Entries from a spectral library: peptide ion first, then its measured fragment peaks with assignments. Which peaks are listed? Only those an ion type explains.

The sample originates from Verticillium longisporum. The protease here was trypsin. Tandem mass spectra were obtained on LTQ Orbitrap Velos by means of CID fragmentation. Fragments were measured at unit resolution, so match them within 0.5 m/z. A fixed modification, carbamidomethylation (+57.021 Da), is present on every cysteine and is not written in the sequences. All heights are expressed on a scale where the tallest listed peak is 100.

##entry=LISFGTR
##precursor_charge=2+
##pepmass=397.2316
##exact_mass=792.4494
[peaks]
199.18|12 <a(2)+> / 227.09|22 <b(2)+> /
314.10|2 <b(3)+> / 333.18|4 <y(3)+> /
388.22|26 <prec-H2O++> / 443.15|1 <b(4)-H2O+> /
480.31|4 <y(4)+> / 567.26|100 <y(5)+>
ID confidence: 0.99

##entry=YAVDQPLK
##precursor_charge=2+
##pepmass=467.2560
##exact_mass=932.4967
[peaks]
207.19|30 <a(2)+> / 235.12|38 <b(2)+> /
334.13|6 <b(3)+> / 357.26|6 <y(3)+> /
449.17|10 <b(4)+> / 485.40|8 <y(4)+> /
577.29|4 <b(5)+> / 600.28|27 <y(5)+> /
699.34|100 <y(6)+> / 700.34|6 <y(6)+ isotope> /
770.40|11 <y(7)+>
ID confidence: 0.99